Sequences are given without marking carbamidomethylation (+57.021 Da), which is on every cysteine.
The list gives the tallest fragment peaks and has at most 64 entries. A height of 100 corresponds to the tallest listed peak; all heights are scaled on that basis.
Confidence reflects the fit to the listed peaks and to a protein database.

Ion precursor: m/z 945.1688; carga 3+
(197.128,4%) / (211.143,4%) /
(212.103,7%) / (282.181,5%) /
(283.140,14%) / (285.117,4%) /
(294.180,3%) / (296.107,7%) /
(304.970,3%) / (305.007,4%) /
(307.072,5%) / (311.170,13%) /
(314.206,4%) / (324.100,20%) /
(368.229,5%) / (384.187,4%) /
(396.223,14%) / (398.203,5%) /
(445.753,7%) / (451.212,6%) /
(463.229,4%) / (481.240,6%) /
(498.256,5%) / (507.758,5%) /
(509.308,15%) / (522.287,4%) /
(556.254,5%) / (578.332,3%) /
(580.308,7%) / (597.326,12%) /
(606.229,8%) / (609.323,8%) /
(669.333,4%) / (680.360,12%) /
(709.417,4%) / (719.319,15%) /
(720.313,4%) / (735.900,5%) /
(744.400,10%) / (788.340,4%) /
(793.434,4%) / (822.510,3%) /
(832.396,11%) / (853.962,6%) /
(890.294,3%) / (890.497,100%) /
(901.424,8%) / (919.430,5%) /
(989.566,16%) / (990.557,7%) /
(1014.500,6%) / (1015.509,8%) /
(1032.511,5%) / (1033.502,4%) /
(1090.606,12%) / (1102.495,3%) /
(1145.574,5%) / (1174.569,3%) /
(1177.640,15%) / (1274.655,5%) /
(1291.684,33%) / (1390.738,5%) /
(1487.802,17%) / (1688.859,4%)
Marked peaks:
294.180 → y2 +FK
197.128 → y3(2+) +V
522.287 → y4 +E
609.323 → y5 +S
680.360 → y6 +A
793.434 → y7 +I
890.497 → y8 +P
445.753 → y8(2+)
989.566 → y9 +V
1090.606 → y10 +T
1177.640 → y11 +S
1291.684 → y12 +N
1390.738 → y13 +V
1487.802 → y14 +P
744.400 → y14(2+)
1688.859 → y16 +SN
324.100 → b2 +YC
606.229 → b5 +PNA
719.319 → b6 +I
832.396 → b7 +I
919.430 → b8 +S
1032.511 → b9 +I
1274.655 → y12-NH3
735.900 → y14-NH3(2+)
901.424 → b8-H2O
1014.500 → b9-H2O
296.107 → a2
211.143 → internal PI
212.103 → internal PN
282.181 → internal PIA
283.140 → internal PNA
311.170 → internal NPV
314.206 → internal IIS
396.223 → internal PNAI
398.203 → internal SNPV
498.256 → internal PIASE
509.308 → internal PNAII
Leading candidate: YCPNAIISIISNPVNSTVPIASEVFK (confidence 99%)
PTMs: only the fixed ones; Calculated monoisotopic mass: 2832.4732 Da; Mass error: +4.0 ppm; Neutral mass: 2832.485 Da

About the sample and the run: The digestion used trypsin. The peptide ions were fragmented by HCD; the mass spectrometer was Q Exactive HF-X.